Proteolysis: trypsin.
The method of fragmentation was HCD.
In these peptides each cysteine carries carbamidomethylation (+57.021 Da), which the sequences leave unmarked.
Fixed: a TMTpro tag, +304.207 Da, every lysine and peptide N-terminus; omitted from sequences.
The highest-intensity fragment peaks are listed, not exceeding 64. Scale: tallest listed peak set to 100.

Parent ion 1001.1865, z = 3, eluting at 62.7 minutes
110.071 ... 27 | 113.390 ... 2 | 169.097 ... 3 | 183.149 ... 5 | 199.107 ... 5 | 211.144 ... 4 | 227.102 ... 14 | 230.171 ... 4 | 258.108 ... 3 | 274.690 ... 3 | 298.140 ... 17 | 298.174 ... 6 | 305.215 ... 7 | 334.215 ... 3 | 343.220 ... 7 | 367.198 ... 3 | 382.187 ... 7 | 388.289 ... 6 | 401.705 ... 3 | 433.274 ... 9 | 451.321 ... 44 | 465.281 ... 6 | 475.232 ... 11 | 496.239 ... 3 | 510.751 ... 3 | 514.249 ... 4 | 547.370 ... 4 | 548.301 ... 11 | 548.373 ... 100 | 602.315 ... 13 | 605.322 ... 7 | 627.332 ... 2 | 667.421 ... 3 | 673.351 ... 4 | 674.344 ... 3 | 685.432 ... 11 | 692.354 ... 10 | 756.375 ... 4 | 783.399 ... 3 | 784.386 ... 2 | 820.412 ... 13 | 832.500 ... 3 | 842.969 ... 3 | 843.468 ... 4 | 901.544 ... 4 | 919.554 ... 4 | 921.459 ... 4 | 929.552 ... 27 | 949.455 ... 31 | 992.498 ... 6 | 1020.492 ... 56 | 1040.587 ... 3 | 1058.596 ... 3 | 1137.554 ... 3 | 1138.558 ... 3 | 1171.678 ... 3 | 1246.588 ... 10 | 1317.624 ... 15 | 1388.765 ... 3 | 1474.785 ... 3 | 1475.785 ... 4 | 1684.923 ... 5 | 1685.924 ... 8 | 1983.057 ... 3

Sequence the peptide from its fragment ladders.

For the precursor at m/z 1001.1865 in charge state 3+, the neutral mass is 3000.538 Da.

In the y series, reading runs from the C-terminus and begins at water plus a proton (19.018):
y1 451.321: +432.303 = K(+304.21)
y2 548.373: +97.052 = P
y3 685.432: +137.059 = H
y4 832.500: +147.068 = F
y5 929.552: +97.052 = P
y6 1058.596: +129.044 = E
y7 1171.678: +113.082 = L/I
y(n) 1474.785: +303.107 = residues left unassigned
y(n) 1684.923: +210.138 = a mass that would fit L/I + P
What remains between the final y ion and the whole peptide (MH+)? 1316.62 = residues left unassigned

The b ladder begins at 1.007 (a proton) and is read from the N-terminus:
b1 433.274: +432.267 = Q with the terminal +304.21
b2 548.301: +115.027 = D
b3 605.322: +57.021 = G
b4 692.354: +87.032 = S
b5 820.412: +128.058 = Q
b6 949.455: +129.043 = E
b7 1020.492: +71.037 = A
b9 1246.588: +226.096 = a mass that would fit E + P
b10 1317.624: +71.036 = A

These singly charged ions give only part of the sequence: QDGSQEA{226.096}A{210.138}{303.107}LEPFHPK. Leu and Ile weigh the same, so both are written L.

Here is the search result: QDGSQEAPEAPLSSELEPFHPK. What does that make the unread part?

226.096 = PE (calculated 226.095)
210.138 = PL (calculated 210.137)
303.107 = SSE (calculated 303.107)
Peptide mass: 3000.533 Da (calculated).

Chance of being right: 99%
Peak labels: 110.07 -> immonium H, 169.10 -> internal-AP, 183.15 -> internal-PL-CO, 199.11 -> internal-PE-CO, 211.14 -> internal-PL, 227.10 -> internal-PE, 258.11 -> internal-QE, 274.69 -> y2++, 298.14 -> internal-EAP, 298.17 -> internal-PLS, 305.22 -> tag ion, 343.22 -> y3++, 382.19 -> internal-PFH, 433.27 -> b1, 451.32 -> y1, 465.28 -> y5++, 514.25 -> internal-PLSSE, 548.30 -> b2, 548.37 -> y2, 605.32 -> b3, 627.33 -> internal-PLSSEL, 667.42 -> y3-H2O, 674.34 -> b4-H2O, 685.43 -> y3, 692.35 -> b4, 820.41 -> b5, 832.50 -> y4, 842.97 -> y12++, 843.47 -> y12++ 13C, 921.46 -> a6, 929.55 -> y5, 949.46 -> b6, 992.50 -> a7, 1020.49 -> b7, 1040.59 -> y6-H2O, 1058.60 -> y6, 1171.68 -> y7, 1246.59 -> b9, 1317.62 -> b10, 1474.79 -> y10, 1475.79 -> y10 13C, 1684.92 -> y12, 1685.92 -> y12 13C